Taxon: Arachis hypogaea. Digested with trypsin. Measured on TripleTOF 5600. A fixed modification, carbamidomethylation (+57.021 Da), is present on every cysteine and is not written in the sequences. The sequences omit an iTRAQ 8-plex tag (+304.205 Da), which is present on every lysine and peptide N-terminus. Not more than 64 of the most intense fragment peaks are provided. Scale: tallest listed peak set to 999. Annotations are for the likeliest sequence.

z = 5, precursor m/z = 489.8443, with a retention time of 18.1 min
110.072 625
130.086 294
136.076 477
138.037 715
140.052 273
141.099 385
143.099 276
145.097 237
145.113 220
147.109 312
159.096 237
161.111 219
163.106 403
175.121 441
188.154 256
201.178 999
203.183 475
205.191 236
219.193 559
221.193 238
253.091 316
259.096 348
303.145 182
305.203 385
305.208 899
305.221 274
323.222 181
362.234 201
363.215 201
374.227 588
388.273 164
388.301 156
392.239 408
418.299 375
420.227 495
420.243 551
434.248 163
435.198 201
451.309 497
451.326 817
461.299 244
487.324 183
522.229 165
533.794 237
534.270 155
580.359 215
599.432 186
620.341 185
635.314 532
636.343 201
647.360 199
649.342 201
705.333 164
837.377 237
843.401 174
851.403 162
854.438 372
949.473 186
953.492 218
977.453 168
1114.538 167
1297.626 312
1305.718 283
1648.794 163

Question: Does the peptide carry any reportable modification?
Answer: Modifications to report: none.

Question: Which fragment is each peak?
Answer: y1 +K at 451.326; y2 +E at 580.359; b1 +D at 420.243; b4 +YRD at 854.438; b5 +V at 953.492; b6^2+ +L at 533.794; b8 +AC at 1297.626; b8^2+ at 649.342; b11 +VHD at 1648.794; b4-NH3 at 837.377; a1 at 392.239; internal-YRD at 435.198; internal-YRDV at 534.270; immonium H at 110.072; immonium Y at 136.076; intact tag at 305.208

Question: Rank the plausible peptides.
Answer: DYRDVLACVHDGCEK 99%

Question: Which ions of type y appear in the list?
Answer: y1 and y2.